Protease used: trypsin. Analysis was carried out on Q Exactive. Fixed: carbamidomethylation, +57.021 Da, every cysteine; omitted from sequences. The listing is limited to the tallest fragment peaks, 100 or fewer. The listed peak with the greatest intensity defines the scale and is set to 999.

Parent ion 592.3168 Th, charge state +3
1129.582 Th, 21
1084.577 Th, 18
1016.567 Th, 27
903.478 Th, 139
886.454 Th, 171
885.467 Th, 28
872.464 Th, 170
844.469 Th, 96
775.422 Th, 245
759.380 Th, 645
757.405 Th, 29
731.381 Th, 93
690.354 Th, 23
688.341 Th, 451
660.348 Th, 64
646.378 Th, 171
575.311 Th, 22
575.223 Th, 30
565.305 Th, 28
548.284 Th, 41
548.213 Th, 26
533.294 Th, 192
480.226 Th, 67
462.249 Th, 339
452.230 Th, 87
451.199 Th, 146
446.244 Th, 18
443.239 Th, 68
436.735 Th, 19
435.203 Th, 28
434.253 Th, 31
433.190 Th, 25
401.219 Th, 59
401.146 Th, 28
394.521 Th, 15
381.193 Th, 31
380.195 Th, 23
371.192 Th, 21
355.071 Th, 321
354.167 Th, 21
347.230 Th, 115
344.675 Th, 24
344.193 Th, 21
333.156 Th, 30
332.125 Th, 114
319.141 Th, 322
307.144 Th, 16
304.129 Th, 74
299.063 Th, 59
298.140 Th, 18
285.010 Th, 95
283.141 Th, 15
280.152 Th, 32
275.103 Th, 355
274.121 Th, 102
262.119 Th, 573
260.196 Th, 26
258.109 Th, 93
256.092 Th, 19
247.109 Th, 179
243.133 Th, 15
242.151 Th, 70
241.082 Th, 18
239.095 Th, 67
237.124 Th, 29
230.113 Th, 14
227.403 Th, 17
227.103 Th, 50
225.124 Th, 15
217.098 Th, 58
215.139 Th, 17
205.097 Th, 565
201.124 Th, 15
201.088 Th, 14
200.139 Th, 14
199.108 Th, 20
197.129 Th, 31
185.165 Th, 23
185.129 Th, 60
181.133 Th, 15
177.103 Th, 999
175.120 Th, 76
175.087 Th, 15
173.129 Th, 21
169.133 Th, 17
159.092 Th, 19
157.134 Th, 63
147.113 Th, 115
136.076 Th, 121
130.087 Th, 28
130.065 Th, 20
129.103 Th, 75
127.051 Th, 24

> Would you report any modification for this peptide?
No.

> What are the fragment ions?
y1 +K (147.113), y2 +L (260.196), y3 +S (347.230), y5 +AD (533.294), y6 +L (646.378), y7 +E (775.422), y8 +Q (903.478), y9 +L (1016.567), b4 (462.249), b5(2+) +P (280.152), b6 +E (688.341), b6(2+) (344.675), b7 +A (759.380), b7(2+) (380.195), b8 +L (872.464), b8(2+) (436.735), y1-18 (129.103), y1-17 (130.087), y7-18 (757.405), y8-18 (885.467), y8-17 (886.454), y8-18(2+) (443.239), b7-18(2+) (371.192), a4 (434.253), a6 (660.348), a7 (731.381), a8 (844.469), int(APE) (298.140)

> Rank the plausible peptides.
1. RSFAPEALQELADSLK: 99%

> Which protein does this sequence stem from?
ParB-like partition protein (Pden_0007, A1AXY0), residues 50 to 65.

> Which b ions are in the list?
b4, b5, b6, b7 and b8.